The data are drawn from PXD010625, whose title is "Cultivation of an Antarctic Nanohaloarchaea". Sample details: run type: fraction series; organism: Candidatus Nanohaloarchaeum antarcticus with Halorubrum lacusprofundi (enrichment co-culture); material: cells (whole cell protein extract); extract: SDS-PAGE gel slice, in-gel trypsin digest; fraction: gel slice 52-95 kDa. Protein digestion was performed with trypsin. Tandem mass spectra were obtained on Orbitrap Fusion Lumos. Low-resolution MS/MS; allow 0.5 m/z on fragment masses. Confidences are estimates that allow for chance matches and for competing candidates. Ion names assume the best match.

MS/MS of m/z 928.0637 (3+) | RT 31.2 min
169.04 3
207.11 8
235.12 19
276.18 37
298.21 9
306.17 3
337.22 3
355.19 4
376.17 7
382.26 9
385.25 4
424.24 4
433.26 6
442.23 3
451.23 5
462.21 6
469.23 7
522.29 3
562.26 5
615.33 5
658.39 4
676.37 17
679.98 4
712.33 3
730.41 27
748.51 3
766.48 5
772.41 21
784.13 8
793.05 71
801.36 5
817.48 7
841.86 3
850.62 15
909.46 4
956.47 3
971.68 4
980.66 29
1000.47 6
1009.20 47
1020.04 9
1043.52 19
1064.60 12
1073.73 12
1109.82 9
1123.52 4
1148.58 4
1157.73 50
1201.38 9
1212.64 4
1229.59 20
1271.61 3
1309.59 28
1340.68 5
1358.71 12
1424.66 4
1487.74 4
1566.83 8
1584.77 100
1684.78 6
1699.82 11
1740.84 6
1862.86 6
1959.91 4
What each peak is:
| m/z | ion |
|---|---|
| 207.11 | a2 |
| 235.12 | b2 |
| 276.18 | y2 |
| 382.26 | b3 |
| 451.23 | b4-H2O |
| 462.21 | y4 |
| 469.23 | b4 |
| 522.29 | y9++ |
| 615.33 | y11++ |
| 658.39 | y6-H2O |
| 676.37 | y6 |
| 679.98 | y12++ |
| 748.51 | b7-H2O |
| 766.48 | b7 |
| 772.41 | y21+++ |
| 784.13 | y14-H2O++ |
| 793.05 | y14++ |
| 801.36 | y22+++ |
| 850.62 | y15++ |
| 980.66 | y17++ |
| 1009.20 | y18++ |
| 1043.52 | y9 |
| 1064.60 | y19-H2O++ |
| 1073.73 | y19++ |
| 1148.58 | y21-H2O++ |
| 1157.73 | y21++ |
| 1201.38 | y22++ |
| 1212.64 | y11-NH3 |
| 1229.59 | y11 |
| 1340.68 | y12-H2O |
| 1358.71 | y12 |
| 1424.66 | b13 |
| 1487.74 | y13 |
| 1584.77 | y14 |
| 1699.82 | y15 |
| 1862.86 | y16 |
| 1959.91 | y17 |
Leading candidate: YAFSPAEGPYDPEEADDHDTIADTR (near certain, 99%)
Molecular formula: C120H168N30O47
Calculated monoisotopic mass: 2781.1678 Da
Precursor mass error: +0.5 ppm
Intensity explained: 77%
Bonds covered: 16 of 24
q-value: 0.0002
Measured neutral mass: 2781.169 Da
Residues the ladder does not order: Y1-A2, P5-A6, A15-D16, D17-D19, T20-I21, A22-D23, T24-R25